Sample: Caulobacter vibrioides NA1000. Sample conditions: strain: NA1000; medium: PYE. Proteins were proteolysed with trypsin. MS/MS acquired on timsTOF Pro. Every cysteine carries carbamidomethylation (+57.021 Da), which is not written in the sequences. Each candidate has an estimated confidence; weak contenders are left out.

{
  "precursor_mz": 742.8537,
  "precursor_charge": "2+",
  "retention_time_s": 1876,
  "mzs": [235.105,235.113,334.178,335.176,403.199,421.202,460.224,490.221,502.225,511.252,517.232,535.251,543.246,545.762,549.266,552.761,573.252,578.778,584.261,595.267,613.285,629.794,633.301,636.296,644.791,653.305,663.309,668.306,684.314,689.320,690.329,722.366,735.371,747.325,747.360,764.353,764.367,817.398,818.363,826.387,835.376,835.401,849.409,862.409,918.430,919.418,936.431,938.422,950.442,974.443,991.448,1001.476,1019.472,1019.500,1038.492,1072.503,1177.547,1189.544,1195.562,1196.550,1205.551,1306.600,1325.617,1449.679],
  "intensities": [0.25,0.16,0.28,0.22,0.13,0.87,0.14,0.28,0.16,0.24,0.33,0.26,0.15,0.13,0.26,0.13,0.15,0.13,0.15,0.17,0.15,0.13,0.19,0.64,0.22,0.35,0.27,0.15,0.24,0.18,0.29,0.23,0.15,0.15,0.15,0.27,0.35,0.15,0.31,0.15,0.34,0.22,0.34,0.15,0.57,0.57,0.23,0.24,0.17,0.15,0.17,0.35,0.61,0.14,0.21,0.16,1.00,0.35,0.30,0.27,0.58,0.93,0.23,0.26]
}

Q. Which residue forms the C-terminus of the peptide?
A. The residue is alanine (A).

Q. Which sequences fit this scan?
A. AYVSNTGAATTWTAA, 0.99

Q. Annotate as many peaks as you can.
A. 235.105 = b2, 334.178 = b3, 403.199 = b4-H2O, 421.202 = b4, 517.232 = b5-H2O, 535.251 = b5, 549.266 = y5, 636.296 = b6, 747.325 = b8-NH3, 764.353 = b8, 817.398 = b9-H2O, 818.363 = b9-NH3, 835.401 = b9, 849.409 = y9, 918.430 = b10-H2O, 919.418 = b10-NH3, 936.431 = b10, 950.442 = y10, 1019.472 = b11-H2O, 1205.551 = b12-H2O, 1306.600 = b13-H2O

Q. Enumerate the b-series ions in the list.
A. b2, b3, b4, b5, b6, b8, b9 and b10.

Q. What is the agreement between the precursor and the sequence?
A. The calculated value is m/z 742.8544, and the resulting error is -1.0 ppm.

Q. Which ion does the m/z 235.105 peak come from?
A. At m/z 235.105: b2, corresponding to the first 2 residues (AY), charge 1+.